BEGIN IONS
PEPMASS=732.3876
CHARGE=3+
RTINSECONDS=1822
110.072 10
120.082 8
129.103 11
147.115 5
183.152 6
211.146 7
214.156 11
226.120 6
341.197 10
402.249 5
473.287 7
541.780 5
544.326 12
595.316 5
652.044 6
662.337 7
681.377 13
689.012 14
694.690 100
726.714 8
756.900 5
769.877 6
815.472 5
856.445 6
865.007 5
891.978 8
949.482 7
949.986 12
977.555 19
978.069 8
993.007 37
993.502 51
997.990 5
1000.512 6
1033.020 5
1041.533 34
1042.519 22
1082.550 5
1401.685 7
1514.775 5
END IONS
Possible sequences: {"IPSDAAERLELGFDHAALGGR": 0.90}
Monoisotopic mass: 2194.1131 Da
Precursor mass error: +12.7 ppm
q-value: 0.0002
Neutral mass: 2194.141 Da
Order not shown by the fragments: A6-E10, G12-D14, L18-R21
Peaks accounted for: [(402.25, "y(4)"), (473.29, "y(5)"), (544.33, "y(6)"), (681.38, "y(7)"), (341.20, "y(7)^2"), (1000.51, "y(10)"), (856.45, "y(16)^2"), (891.98, "y(17)^2"), (949.48, "y(18)^2"), (993.01, "y(19)^2"), (662.34, "y(19)^3"), (1041.53, "y(20)^2"), (694.69, "y(20)^3"), (211.15, "b(2)"), (1082.55, "b(10)"), (541.78, "b(10)^2"), (1514.78, "b(14)"), (1033.02, "y(20)-NH3^2"), (183.15, "a(2)"), (726.71, "precursor-NH3^3"), (110.07, "imm(H)"), (120.08, "imm(F)"), (949.99, "y(18)^2+i"), (993.50, "y(19)^2+i")]

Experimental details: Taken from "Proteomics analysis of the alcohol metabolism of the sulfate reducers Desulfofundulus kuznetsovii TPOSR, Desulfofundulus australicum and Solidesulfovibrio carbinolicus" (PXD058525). Conditions of this sample: material: cells; genotype: wild type; treatment: electron donor: ethanol; dose: 20 mM; medium: sulfate basal medium with cobalt and vitamin B12; time: mid-exponential phase. Enzyme: trypsin. Peptides were fragmented with HCD and the spectra were recorded on Orbitrap Exploris 480.